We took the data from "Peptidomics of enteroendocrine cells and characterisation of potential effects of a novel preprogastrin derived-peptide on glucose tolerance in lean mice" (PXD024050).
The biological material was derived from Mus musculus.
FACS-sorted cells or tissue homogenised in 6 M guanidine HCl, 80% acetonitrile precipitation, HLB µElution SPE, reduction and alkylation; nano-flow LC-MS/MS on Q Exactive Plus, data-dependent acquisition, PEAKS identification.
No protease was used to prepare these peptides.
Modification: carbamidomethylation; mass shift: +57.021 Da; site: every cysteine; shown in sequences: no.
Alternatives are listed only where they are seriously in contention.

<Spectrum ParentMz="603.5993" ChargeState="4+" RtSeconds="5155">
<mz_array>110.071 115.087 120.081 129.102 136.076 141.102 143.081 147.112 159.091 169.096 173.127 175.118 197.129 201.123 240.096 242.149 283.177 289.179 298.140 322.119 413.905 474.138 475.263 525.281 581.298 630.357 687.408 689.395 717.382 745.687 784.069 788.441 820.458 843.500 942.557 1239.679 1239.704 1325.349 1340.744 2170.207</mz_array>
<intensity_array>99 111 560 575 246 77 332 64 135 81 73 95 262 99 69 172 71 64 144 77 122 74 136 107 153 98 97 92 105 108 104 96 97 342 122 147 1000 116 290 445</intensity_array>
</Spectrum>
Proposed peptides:
* AAVPGKTFVSITPAEVGVLVGKDR	fairly high, 90%
Bond coverage: 10 of 23
Protein: Profilin-1 (Pfn1, P62962)
Location: 33-56
Taxon: Mus musculus
Peak assignments: 115.087 a2 | 120.081 F immonium | 141.102 int(PA-CO) | 143.081 b2 | 159.091 y4^3 | 169.096 int(PA) | 173.127 int(SI-CO) | 175.118 y1 | 197.129 int(VP) | 201.123 int(SI) | 242.149 b3 | 283.177 int(PGK) | 298.140 int(PAE) | 413.905 y12^3 | 475.263 y4 | 630.357 int(PGKTFV) | 687.408 y6 | 820.458 y16^2 | 843.500 y8 | 942.557 y9 | 1239.704 y12 | 1340.744 b14 | 2170.207 y21